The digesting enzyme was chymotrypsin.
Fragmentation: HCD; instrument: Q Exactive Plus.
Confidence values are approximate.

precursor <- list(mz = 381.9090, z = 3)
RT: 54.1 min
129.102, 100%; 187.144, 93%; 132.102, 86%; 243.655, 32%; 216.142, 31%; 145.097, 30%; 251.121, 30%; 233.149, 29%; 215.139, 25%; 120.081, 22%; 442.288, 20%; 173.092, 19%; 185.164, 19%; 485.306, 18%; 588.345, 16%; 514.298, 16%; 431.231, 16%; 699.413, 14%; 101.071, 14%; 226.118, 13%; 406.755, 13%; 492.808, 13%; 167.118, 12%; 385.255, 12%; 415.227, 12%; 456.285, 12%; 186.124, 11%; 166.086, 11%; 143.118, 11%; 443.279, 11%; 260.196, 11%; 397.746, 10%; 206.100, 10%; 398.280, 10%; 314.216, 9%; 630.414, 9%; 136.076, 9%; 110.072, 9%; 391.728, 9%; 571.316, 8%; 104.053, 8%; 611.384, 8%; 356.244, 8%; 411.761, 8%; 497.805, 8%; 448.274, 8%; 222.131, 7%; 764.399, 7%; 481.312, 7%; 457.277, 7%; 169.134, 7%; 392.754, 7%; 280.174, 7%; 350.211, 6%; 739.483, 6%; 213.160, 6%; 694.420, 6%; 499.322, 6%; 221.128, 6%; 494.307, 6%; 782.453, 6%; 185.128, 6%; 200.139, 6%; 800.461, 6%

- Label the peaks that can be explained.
  132.102 is y1; 145.097 is a2; 233.149 is y2; 215.139 is y2-H2O; 173.092 is b2; 514.298 is b6; 699.413 is b8; 406.755 is b9++; 415.227 is b5; 456.285 is b10++; 397.746 is b9-H2O++; 630.414 is y6; 571.316 is b7; 356.244 is y7-H2O++; 497.805 is b11-H2O++; 350.211 is b8++

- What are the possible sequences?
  {"TAKGGVGKLVTL": "firm"}

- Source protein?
  SURP and G-patch domain-containing protein 2 (SUGP2, Q8IX01), residues 236 to 247.

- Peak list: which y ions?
  y1, y2 and y6.

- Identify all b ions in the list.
  b2, b5, b6, b7, b8, b9 and b10.

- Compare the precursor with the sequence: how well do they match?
  theoretical_mz=381.9080; error=+2.5 ppm.